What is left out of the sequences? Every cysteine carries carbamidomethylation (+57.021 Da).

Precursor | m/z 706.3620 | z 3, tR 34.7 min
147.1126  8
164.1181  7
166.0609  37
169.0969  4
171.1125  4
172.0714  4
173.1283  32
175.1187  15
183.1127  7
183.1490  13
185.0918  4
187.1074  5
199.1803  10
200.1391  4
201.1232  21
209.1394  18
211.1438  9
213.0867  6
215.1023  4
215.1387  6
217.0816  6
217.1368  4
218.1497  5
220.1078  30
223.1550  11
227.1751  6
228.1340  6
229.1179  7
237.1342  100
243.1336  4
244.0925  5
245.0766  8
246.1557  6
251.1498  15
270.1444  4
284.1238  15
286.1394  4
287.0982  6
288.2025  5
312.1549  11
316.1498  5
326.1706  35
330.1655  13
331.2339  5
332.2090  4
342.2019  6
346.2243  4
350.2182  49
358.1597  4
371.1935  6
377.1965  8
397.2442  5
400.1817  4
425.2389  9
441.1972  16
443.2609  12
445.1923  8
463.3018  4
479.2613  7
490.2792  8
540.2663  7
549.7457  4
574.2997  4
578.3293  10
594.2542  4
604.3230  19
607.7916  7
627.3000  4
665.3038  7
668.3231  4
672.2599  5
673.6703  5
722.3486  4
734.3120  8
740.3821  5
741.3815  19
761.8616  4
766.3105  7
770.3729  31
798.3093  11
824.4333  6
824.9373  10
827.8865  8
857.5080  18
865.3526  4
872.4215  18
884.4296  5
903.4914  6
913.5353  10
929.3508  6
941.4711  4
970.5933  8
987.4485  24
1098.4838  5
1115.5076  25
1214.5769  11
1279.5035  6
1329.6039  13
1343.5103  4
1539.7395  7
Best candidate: VHLIDPLDVQDMHNLMAR
Match confidence: confident, 99%
Monoisotopic mass: 2116.0558 Da
Mass error: +4.0 ppm
Neutral mass: 2116.064 Da
Order not fixed by the main ion series: V1-H2, P6-L7
Fragment matches: y1 175.1187, y2 246.1557, y3 377.1965, y4 490.2792, y5 604.3230, y6 741.3815, y6++ 371.1935, y7 872.4215, y8 987.4485, y9 1115.5076, y10 1214.5769, y10++ 607.7916, y11 1329.6039, y11++ 665.3038, y13 1539.7395, y13++ 770.3729, y14++ 827.8865, y15++ 884.4296, b2 237.1342, b3 350.2182, b4 463.3018, b5 578.3293, b8 903.4914, y9-NH3 1098.4838, y9-NH3++ 549.7457, y13-NH3++ 761.8616, b3-H2O 332.2090, a2 209.1394, int. PL-CO 183.1490, int. DP-CO 185.0918, int. DV-CO 187.1074, int. LI-CO 199.1803, int. VQ-CO 200.1391, int. PL 211.1438, int. DP 213.0867, int. DV 215.1023, int. HL-CO 223.1550, int. LI 227.1751, int. VQ 228.1340, int. ID 229.1179, int. QD 244.0925, int. HL 251.1498, int. IDP 326.1706, int. LID 342.2019, int. PLDV 425.2389, int. DPLD 441.1972, int. HLID 479.2613, int. PLDVQD 668.3231
Probably co-isolated: LSELLGQEVILAK [z=2] - y1 147.1126, b2 201.1232, y2 218.1497, b3 330.1655, y3 331.2339, y8 857.5080, y9 970.5933

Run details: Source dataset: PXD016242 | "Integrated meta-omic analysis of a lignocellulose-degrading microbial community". Digestion enzyme: trypsin. Acquisition details: instrument Q Exactive, fragmentation HCD.